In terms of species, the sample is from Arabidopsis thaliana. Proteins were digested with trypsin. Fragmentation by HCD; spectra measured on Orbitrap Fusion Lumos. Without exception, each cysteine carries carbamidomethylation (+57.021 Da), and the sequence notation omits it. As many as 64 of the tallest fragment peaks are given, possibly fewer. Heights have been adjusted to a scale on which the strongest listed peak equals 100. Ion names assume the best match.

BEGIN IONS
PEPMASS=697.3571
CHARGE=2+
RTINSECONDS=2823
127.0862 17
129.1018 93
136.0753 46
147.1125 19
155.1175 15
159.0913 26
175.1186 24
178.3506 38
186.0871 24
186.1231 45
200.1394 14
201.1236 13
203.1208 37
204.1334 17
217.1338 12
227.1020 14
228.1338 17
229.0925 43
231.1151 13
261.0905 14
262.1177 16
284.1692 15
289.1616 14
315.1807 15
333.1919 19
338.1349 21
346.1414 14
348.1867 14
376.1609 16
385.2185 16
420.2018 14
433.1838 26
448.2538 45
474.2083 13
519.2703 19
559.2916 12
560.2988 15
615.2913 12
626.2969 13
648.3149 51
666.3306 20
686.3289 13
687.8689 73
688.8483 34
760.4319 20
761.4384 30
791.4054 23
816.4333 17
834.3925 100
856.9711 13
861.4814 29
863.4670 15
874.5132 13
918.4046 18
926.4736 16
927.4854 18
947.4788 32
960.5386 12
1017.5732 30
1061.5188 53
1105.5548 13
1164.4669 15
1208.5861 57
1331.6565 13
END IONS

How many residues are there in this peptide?
A total of 12 residues.

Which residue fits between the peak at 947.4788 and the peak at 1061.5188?
Here the gap is 114.0400, a match for asparagine (N) with its residue mass of 114.0429.

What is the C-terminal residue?
Arginine [R].

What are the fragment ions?
175.1186 y1 +R
289.1616 y3 +GG
420.2018 y4 +M
519.2703 y5 +V
648.3149 y6 +E
834.3925 y7 +W
947.4788 y8 +L
1061.5188 y9 +N
1208.5861 y10 +F
186.1231 b2 +GK
333.1919 b3 +F
1105.5548 b9
315.1807 b3-H2O
688.8483 precursor-NH3++
159.0913 Imm-W

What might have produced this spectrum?
- GKFNLWEVMGGR, 0.99

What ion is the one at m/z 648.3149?
At m/z 648.3149: y6, corresponding to the last 6 residues (EVMGGR), charge 1+.

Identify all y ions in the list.
y1, y3, y4, y5, y6, y7, y8, y9 and y10.

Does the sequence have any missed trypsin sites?
The peptide has 1, after K2.

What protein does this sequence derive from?
NAD(P)H-quinone oxidoreductase subunit S, chloroplastic (ndhS, Q9T0A4), residues 51 to 62 (not unique: other genes encoding it, 1).